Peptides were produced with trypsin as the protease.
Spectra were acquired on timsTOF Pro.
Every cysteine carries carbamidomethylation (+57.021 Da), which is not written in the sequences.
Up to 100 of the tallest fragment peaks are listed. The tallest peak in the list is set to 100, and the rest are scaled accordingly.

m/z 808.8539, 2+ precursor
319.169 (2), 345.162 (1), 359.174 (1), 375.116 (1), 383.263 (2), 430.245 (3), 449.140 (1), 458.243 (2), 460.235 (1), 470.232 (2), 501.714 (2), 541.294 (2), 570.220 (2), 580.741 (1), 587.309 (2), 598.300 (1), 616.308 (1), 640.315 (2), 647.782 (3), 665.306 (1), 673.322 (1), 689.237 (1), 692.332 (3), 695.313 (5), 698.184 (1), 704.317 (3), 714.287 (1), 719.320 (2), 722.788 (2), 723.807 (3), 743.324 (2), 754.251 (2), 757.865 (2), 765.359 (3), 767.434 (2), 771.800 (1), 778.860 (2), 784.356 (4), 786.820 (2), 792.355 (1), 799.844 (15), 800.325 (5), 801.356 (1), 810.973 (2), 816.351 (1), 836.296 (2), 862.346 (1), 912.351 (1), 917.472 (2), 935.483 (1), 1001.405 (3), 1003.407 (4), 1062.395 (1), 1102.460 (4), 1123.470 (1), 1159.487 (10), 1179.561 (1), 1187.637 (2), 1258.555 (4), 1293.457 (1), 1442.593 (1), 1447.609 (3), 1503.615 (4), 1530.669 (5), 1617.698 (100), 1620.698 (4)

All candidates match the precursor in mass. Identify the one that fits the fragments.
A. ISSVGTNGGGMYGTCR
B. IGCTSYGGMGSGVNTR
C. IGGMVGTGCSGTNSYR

The peptide is IGGMVGTGCSGTNSYR (C).

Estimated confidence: 0.99
Matched peaks: y5 (640.315); y7 (784.356); y9 (1001.405); y10 (1102.460); y11 (1159.487); y12 (1258.555); y14(2+) (723.807); y15 (1503.615); b4 (359.174); b5 (458.243); b7 (616.308); b8 (673.322); b15 (1442.593); y15-18(2+) (743.324); b7-18 (598.300); a5 (430.245); prec-18(2+) (799.844)